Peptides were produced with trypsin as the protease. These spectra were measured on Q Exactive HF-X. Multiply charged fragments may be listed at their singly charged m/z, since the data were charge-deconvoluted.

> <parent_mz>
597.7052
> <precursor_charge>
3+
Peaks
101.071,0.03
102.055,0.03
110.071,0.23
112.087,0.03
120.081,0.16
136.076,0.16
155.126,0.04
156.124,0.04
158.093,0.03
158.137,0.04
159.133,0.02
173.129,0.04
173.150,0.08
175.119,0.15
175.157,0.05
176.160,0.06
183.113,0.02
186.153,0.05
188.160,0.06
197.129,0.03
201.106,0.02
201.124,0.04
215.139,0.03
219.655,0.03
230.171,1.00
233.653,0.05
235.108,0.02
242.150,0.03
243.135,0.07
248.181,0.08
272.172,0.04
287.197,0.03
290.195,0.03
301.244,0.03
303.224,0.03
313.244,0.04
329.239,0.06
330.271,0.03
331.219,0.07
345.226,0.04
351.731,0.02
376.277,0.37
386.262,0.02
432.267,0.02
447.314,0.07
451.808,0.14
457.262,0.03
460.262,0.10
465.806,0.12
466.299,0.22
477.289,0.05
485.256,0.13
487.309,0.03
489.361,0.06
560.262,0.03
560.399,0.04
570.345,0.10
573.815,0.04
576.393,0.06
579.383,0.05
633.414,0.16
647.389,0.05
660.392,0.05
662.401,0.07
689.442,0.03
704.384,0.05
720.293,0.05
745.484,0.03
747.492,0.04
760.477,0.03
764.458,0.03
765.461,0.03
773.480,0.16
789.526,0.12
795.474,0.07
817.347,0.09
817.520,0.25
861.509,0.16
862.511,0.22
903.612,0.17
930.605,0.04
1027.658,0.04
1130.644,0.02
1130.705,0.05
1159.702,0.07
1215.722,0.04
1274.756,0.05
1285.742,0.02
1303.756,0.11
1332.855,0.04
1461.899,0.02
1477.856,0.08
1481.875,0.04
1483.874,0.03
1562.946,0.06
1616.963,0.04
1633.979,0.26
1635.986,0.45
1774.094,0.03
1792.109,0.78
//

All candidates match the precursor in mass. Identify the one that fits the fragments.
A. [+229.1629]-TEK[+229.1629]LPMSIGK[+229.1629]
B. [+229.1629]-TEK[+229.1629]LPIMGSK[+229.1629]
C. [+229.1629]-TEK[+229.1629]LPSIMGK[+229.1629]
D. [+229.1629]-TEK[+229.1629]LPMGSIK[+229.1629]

Candidate D, [+229.1629]-TEK[+229.1629]LPMGSIK[+229.1629].

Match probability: 99%
Peak labels:
y1	376.277
y2	489.361
y3	576.393
y4	633.414
y5	764.458
y6	861.509
b1	331.219
b2	460.262
b3	817.520
b4	930.605
b4^2	465.806
b5	1027.658
b7	1215.722
a1	303.224
a2	432.267
a3	789.526
E immonium	102.055
whole tag	230.171